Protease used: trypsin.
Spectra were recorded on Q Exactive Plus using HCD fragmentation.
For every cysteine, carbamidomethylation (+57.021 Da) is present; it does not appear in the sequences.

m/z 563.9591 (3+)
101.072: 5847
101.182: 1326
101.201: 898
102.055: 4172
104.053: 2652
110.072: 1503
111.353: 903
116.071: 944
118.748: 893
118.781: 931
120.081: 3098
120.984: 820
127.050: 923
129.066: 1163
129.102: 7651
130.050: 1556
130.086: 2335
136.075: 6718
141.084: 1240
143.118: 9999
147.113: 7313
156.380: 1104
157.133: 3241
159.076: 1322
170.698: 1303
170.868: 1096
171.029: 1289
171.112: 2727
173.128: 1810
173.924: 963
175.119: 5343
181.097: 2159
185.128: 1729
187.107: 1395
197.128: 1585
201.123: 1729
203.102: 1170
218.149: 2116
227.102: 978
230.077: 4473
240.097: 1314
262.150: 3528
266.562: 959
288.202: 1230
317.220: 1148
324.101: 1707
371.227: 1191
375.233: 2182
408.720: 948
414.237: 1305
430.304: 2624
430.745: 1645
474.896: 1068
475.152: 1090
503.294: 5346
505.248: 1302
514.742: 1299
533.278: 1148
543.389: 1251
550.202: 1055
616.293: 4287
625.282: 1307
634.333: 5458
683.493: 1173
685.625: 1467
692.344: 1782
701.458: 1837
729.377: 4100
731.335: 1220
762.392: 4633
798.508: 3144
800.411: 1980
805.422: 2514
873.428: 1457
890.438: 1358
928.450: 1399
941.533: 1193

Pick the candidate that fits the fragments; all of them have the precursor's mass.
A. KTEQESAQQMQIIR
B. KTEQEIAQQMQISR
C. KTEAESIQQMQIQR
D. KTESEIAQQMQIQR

Candidate B.

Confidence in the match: 99%
What each peak is:
101.072 imm Q
102.055 imm E
104.053 imm M
175.119 y1
262.150 y2
375.233 y3
503.294 y4
616.293 b5
634.333 y5
729.377 b6
762.392 y6
800.411 b7
873.428 y7-17